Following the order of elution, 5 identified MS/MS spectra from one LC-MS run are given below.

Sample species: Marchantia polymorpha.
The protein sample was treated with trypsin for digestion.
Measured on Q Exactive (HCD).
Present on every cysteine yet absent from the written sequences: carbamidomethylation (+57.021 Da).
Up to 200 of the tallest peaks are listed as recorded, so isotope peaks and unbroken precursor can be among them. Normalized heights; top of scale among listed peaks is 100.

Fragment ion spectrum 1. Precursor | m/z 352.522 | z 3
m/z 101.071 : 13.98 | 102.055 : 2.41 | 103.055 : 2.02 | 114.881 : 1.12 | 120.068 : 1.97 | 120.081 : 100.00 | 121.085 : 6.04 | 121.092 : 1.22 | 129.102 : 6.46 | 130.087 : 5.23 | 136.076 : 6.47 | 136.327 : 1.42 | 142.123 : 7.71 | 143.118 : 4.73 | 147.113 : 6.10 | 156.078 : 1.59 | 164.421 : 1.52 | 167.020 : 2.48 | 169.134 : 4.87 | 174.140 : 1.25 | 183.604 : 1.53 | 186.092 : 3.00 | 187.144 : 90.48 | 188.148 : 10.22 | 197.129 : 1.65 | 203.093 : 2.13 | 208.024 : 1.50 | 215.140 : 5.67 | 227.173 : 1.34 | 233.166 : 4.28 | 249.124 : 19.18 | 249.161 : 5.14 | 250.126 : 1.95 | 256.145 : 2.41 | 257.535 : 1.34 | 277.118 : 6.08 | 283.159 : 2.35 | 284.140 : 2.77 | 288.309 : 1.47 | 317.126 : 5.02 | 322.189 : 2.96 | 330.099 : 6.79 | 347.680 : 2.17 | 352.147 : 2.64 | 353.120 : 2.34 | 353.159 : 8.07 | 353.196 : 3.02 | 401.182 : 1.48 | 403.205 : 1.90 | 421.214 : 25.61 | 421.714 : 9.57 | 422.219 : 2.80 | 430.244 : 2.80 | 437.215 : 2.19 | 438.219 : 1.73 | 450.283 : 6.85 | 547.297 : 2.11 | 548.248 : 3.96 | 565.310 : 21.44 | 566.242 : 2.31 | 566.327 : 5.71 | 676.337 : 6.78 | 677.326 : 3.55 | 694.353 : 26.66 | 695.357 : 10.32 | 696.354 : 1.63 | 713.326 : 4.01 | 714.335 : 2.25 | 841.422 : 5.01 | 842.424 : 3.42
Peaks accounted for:
- immonium F, 120.081
- a2, 187.144
- y5, 694.353
- y6 2+, 421.214
- y4, 565.310
- FE-CO internal, 249.124
- y5 M+1, 695.357
- a2 M+1, 188.148
- y6 2+ M+1, 421.714
- y3, 450.283
- y5-H2O, 676.337
- y1-H2O, 129.102
- y1, 147.113
- FE internal, 277.118
- immonium F M+1, 121.085
- b2, 215.140
- y1-NH3, 130.087
- y6, 841.422
- FEDR internal, 548.248
- y5-NH3, 677.326
- y6 M+1, 842.424
- y6 2+ M+2, 422.219
- immonium E, 102.055
- y4 2+, 283.159
- y5 2+, 347.680
- y4-H2O, 547.297
- FE-CO internal M+1, 250.126
- b2-H2O, 197.129
- EDR internal, 401.182
ID: TIFEDRFK [firm]
Organism: Marchantia polymorpha

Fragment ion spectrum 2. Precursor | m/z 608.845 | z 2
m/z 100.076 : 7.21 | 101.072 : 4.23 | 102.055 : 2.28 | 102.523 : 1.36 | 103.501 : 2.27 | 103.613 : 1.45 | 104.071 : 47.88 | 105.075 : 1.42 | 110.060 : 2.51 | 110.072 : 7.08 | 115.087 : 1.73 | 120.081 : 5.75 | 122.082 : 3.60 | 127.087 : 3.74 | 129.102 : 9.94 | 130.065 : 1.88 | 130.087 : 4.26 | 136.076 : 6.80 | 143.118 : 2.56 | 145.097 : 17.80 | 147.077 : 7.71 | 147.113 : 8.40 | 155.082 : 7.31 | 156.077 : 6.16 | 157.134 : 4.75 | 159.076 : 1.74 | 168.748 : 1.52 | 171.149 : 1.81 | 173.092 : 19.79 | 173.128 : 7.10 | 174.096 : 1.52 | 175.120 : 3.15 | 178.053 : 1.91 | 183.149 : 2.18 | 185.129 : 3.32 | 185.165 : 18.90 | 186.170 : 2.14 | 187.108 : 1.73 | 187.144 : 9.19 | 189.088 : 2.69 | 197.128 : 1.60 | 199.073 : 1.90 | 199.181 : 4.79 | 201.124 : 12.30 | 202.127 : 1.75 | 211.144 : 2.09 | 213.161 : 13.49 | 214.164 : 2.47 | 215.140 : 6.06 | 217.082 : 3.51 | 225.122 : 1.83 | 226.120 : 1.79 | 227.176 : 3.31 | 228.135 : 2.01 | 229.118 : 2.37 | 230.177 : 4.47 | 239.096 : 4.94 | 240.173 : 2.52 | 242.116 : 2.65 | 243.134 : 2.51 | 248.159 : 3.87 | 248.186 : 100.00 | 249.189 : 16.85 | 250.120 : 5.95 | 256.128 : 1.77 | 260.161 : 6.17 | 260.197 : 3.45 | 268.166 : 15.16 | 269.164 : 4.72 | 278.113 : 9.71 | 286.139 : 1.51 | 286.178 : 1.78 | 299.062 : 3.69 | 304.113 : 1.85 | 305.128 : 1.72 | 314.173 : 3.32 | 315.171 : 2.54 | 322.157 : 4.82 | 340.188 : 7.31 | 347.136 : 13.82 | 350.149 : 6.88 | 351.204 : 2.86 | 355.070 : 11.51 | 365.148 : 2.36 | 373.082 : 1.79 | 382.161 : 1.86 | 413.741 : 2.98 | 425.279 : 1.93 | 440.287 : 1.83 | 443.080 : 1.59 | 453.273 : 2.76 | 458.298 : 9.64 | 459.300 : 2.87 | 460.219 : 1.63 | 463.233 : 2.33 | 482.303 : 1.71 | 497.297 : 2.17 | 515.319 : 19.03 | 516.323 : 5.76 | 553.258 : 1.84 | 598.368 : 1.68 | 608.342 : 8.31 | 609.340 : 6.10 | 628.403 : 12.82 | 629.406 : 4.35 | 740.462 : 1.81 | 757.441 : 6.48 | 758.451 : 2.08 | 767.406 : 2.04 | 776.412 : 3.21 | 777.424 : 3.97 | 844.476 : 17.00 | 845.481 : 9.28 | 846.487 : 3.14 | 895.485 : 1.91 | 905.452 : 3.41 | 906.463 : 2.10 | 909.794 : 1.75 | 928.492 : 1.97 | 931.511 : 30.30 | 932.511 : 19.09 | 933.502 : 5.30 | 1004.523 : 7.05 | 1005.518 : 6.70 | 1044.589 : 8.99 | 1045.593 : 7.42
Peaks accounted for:
- y9, 931.511
- b2, 173.092
- y9 M+1, 932.511
- y5, 515.319
- a2, 145.097
- y8, 844.476
- b3-H2O, 268.166
- y6, 628.403
- y1-H2O, 129.102
- y4, 458.298
- y8 M+1, 845.481
- y10, 1044.589
- y1, 147.113
- y10 M+1, 1045.593
- b2-H2O, 155.082
- y7, 757.441
- y5 M+1, 516.323
- y6 M+1, 629.406
- y1-NH3, 130.087
- y2, 260.197
- y8 M+2, 846.487
- y8-H2O 2+, 413.741
- y4 M+1, 459.300
- immonium E, 102.055
- y7 M+1, 758.451
- SSE internal, 304.113
- y4-H2O, 440.287
- b3, 286.178
- GPT internal, 256.128
- b2 M+1, 174.096
ID: ATLSSELGPTIK [firm]

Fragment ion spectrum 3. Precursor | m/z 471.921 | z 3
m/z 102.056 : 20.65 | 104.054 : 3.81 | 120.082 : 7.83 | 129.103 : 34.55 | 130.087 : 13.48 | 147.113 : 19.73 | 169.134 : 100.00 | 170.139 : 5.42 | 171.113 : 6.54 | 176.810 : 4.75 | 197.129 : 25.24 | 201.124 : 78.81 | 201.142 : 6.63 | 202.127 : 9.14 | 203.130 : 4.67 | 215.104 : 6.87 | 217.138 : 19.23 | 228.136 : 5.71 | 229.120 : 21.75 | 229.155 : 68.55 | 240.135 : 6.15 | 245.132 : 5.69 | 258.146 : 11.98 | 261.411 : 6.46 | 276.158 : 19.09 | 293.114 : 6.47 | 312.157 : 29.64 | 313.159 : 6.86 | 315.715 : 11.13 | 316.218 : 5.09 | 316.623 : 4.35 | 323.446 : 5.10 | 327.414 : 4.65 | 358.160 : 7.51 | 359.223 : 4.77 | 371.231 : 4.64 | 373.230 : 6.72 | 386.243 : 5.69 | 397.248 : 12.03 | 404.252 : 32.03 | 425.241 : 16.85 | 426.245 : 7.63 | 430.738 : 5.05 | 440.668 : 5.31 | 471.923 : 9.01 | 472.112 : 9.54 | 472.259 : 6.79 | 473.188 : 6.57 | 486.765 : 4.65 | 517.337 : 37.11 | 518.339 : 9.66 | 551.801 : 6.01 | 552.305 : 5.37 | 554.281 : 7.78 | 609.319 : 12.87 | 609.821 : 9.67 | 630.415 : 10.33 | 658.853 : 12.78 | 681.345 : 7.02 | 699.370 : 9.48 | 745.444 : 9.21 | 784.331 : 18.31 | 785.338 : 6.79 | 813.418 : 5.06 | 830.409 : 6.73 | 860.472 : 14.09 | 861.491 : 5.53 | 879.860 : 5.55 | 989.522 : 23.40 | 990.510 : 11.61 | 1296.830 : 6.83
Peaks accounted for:
- a2, 169.134
- DI-CO internal, 201.124
- y4, 517.337
- y1-H2O, 129.103
- y3, 404.252
- b3, 312.157
- b2, 197.129
- y8, 989.522
- DI internal, 229.120
- immonium E, 102.056
- y1, 147.113
- y2, 276.158
- b7, 784.331
- b4, 425.241
- y7, 860.472
- y1-NH3, 130.087
- y10 2+, 609.319
- y11 2+, 658.853
- a4, 397.248
- y2-H2O, 258.146
- y5 2+, 315.715
- y5, 630.415
- y10 2+ M+1, 609.821
- y4 M+1, 518.339
- y6, 745.444
- DI-CO internal M+1, 202.127
- precursor 3+, 471.923
- b5, 554.281
- b4 M+1, 426.245
- DIE internal, 358.160
- VD internal, 215.104
- b3 M+1, 313.159
- b7 M+1, 785.338
- precursor 3+ M+1, 472.259
- y6 2+, 373.230
- DIED internal, 473.188
- y9 2+, 551.801
- y3-H2O, 386.243
- a2 M+1, 170.139
- y9 2+ M+1, 552.305
- y5 2+ M+1, 316.218
- y7 2+, 430.738
- LKE internal, 371.231
ID: PVDIEDDLLKEK [firm]
Organism: Marchantia polymorpha

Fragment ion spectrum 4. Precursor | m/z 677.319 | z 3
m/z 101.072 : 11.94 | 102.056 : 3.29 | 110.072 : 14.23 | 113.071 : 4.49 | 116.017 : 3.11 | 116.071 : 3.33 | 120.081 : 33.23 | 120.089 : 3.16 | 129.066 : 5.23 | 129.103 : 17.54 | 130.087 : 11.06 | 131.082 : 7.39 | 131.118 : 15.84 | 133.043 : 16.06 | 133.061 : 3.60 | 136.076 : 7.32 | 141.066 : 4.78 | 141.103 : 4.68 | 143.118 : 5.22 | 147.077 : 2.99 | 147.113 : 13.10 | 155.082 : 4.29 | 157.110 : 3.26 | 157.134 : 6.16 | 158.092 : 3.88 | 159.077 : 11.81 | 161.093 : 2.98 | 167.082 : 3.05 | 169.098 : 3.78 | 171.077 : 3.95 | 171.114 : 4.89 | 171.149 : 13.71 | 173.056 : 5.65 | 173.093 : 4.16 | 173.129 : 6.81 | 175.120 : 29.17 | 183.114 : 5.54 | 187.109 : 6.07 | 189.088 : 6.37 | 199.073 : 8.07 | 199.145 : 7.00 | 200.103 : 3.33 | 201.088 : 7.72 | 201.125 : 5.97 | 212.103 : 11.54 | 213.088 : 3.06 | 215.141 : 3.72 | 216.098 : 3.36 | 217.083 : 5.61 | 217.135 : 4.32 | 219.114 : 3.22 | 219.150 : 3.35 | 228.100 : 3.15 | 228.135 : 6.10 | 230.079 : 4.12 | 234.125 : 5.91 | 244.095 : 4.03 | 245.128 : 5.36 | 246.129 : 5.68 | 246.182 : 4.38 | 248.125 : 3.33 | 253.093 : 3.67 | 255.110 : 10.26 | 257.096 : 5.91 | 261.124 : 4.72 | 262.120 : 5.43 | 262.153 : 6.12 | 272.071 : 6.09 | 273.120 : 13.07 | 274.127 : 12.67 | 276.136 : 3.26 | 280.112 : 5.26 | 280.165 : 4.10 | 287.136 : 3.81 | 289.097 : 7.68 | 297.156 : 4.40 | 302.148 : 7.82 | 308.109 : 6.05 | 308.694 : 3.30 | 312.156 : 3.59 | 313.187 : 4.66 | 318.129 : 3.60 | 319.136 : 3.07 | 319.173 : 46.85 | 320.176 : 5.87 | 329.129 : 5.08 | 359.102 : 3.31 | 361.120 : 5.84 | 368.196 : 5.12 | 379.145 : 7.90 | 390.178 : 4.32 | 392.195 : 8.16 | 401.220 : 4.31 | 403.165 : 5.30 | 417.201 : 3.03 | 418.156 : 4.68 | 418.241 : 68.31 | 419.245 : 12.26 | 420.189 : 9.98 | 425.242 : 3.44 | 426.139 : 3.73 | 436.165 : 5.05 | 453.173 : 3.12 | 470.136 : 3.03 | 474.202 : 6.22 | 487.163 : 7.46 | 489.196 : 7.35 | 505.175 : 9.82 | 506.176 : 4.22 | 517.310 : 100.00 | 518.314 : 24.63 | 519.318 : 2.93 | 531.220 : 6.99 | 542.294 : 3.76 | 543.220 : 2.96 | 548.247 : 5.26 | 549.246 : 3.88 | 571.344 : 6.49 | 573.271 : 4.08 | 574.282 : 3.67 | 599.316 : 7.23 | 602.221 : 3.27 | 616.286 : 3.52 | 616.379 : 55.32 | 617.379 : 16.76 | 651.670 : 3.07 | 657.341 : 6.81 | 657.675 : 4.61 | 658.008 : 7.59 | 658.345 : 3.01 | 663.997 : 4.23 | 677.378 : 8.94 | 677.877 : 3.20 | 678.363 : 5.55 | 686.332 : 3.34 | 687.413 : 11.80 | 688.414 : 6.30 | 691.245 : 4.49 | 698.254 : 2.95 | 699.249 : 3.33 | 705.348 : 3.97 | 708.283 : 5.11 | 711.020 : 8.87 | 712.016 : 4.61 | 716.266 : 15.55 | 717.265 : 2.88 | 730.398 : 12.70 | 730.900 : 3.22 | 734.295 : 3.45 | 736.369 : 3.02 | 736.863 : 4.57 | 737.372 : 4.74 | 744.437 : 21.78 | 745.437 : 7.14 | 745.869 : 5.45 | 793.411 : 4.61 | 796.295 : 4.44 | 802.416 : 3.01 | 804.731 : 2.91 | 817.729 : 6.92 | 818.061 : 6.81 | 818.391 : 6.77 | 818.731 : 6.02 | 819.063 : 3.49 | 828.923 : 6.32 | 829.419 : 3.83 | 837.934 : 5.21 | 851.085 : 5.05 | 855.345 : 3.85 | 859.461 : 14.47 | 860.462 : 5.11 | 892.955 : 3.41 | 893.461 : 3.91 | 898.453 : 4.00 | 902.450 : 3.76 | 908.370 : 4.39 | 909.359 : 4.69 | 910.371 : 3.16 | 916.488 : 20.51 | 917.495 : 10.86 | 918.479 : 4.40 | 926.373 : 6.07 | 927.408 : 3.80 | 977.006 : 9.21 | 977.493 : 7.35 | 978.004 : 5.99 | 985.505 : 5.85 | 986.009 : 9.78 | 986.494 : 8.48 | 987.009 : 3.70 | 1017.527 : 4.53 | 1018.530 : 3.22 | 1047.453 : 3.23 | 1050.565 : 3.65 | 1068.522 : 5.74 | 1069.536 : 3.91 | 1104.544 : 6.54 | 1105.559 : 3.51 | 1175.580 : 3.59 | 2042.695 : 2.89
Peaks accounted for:
- y5, 517.310
- y4, 418.241
- y6, 616.379
- y3, 319.173
- immonium F, 120.081
- y1, 175.120
- y5 M+1, 518.314
- y8, 744.437
- y10, 916.488
- y6 M+1, 617.379
- immonium C(cam), 133.043
- y9, 859.461
- VV-CO internal, 171.149
- b3, 273.120
- y4 M+1, 419.245
- immonium Q, 101.072
- b2, 159.077
- y7, 687.413
- y10 M+1, 917.495
- b3-H2O, 255.110
- b4, 420.189
- a4, 392.195
- CFA internal, 379.145
- y3-NH3, 302.148
- QC internal, 289.097
- a2, 131.082
- y8 M+1, 745.437
- VV internal, 199.145
- b5-NH3, 531.220
- ST internal, 189.088
- y7 M+1, 688.414
- y2, 262.153
- GAV internal, 228.135
- CF internal, 308.109
- NF-CO internal, 234.125
- y3 M+1, 320.176
- GD internal, 173.056
- NF internal, 262.120
- a3, 245.128
- b4-NH3, 403.165
- CF-CO internal, 280.112
- b5, 548.247
- GA internal, 129.066
- AV-CO internal, 143.118
- b6, 708.283
- y9 M+1, 860.462
- FQC internal, 436.165
- AV internal, 171.114
- b2-H2O, 141.066
- b8-NH3, 909.359
- y11, 1017.527
- b6-NH3, 691.245
- b8-H2O, 908.370
- NFQ internal, 390.178
- GDG internal, 230.079
- DGA internal, 244.095
- ST-H2O internal, 171.077
- y1-NH3, 158.092
- b5 M+1, 549.246
- b7, 855.345
- TN internal, 216.098
- y6 2+, 308.694
- y1-H2O, 157.110
- FQ internal, 276.136
- FA internal, 219.114
- y11 M+1, 1018.530
- b8-NH3 M+1, 910.371
- ST-CO internal, 161.093
- y5 M+2, 519.318
ID: GTNFQCFASTGDGAVVVGSR [firm]
Organism: Marchantia polymorpha

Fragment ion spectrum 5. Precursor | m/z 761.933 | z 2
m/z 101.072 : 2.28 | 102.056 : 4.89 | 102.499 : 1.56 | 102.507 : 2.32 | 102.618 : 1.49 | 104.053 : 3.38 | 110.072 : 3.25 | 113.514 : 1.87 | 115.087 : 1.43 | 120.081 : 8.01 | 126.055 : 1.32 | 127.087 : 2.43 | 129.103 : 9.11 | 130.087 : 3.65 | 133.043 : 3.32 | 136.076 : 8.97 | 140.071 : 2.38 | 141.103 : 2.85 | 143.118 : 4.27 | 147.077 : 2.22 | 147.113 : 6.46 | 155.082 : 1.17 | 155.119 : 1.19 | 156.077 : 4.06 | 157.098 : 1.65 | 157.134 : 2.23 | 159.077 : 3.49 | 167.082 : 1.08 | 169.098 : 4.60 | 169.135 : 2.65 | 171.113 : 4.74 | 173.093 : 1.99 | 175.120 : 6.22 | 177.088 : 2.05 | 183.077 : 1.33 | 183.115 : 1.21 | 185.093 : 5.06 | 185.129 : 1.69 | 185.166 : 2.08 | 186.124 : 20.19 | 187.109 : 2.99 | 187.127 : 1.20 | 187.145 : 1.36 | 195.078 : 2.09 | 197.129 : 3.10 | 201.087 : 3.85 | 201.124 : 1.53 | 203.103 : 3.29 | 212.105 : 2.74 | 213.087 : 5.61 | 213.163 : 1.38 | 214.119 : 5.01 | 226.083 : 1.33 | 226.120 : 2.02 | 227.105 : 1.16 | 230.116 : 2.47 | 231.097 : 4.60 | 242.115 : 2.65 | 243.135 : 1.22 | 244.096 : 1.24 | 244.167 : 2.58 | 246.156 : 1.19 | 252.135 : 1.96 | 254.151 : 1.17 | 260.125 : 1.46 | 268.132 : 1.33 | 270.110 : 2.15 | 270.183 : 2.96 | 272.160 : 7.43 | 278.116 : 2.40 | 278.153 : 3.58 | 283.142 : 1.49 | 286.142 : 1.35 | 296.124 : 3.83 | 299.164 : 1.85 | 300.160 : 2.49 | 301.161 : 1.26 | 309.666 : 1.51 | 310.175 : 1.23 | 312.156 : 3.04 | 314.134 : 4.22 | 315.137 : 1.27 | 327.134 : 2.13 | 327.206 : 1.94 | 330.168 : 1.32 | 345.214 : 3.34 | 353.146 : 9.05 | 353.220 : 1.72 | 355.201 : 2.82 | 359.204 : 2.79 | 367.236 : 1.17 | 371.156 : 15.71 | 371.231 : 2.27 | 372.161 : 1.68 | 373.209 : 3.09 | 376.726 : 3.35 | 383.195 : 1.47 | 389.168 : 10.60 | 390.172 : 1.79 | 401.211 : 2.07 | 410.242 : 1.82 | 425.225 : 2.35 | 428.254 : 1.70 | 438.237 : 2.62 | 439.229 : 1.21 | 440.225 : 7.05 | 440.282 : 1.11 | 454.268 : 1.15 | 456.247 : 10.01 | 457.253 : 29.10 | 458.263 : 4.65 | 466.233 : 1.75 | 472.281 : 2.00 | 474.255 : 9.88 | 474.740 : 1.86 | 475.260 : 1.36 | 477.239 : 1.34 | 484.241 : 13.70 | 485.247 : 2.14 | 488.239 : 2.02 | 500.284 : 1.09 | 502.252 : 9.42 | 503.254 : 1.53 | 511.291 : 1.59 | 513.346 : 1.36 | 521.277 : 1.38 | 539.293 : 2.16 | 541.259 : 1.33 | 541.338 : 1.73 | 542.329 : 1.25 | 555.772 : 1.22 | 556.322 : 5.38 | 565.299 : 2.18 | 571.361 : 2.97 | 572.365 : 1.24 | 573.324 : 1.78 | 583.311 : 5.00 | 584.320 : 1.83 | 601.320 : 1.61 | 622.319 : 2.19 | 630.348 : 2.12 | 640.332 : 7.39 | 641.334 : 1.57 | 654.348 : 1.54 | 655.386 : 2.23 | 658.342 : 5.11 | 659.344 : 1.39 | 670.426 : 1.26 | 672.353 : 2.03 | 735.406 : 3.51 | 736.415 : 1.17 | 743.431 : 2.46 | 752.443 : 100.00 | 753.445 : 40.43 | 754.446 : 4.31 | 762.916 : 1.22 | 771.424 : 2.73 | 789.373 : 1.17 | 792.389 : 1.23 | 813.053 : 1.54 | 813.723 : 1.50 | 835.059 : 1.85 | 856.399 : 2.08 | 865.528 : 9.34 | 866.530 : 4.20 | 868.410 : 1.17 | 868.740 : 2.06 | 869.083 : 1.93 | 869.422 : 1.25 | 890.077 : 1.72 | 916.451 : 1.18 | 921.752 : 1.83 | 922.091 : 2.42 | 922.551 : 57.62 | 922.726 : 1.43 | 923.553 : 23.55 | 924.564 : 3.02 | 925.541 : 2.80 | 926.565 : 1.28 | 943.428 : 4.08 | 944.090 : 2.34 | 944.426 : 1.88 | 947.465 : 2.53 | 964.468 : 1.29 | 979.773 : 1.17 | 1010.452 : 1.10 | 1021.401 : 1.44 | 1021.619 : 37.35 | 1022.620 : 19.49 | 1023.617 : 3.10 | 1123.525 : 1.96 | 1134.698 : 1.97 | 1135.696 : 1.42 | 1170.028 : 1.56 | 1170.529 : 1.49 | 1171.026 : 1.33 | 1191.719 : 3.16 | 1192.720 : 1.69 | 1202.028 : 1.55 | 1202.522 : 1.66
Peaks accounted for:
- y7, 752.443
- y9, 922.551
- y7 M+1, 753.445
- y10, 1021.619
- y4, 457.253
- y9 M+1, 923.553
- y10 M+1, 1022.620
- b4-H2O, 371.156
- b5-H2O, 484.241
- b4, 389.168
- a5, 474.255
- b5, 502.252
- y8, 865.528
- VG-CO internal, 129.103
- TGI internal, 272.160
- b7-H2O, 640.332
- y4-NH3, 440.225
- y1, 175.120
- b2-H2O, 213.087
- y5, 556.322
- b7, 658.342
- b6-H2O, 583.311
- a1, 102.056
- GI internal, 171.113
- b2, 231.097
- y7 M+2, 754.446
- GI-CO internal, 143.118
- b3-H2O, 314.134
- y8 M+1, 866.530
- TG internal, 159.077
- y7 2+, 376.726
- a2, 203.103
- y12, 1191.719
- y10 M+2, 1023.617
- PV internal, 197.129
- TTGI internal, 373.209
- y9 M+2, 924.564
- GIV internal, 270.183
- PN internal, 212.105
- b8, 771.424
- PV-CO internal, 169.135
- TTG-H2O internal, 242.115
- a8, 743.431
- TGIV internal, 371.231
- y6, 655.386
- y5-NH3, 539.293
- b5-H2O M+1, 485.247
- a7, 630.348
- y11, 1134.698
- GIVG internal, 327.206
- b6-H2O M+1, 584.320
- VVPN internal, 410.242
- b4 M+1, 390.172
- a6, 573.324
- y12 M+1, 1192.720
- b4-H2O M+1, 372.161
- VG internal, 157.098
- b6, 601.320
- b7-H2O M+1, 641.334
- b5 M+1, 503.254
- PNA internal, 283.142
- TTG internal, 260.125
- y11 M+1, 1135.696
- b7 M+1, 659.344
- a5 M+1, 475.260
- b3-H2O M+1, 315.137
- y2, 246.156
- VGLP internal, 367.236
- TGI-H2O internal, 254.151
ID: ETTGIVGLPVVPNAR [firm]
Organism: Marchantia polymorpha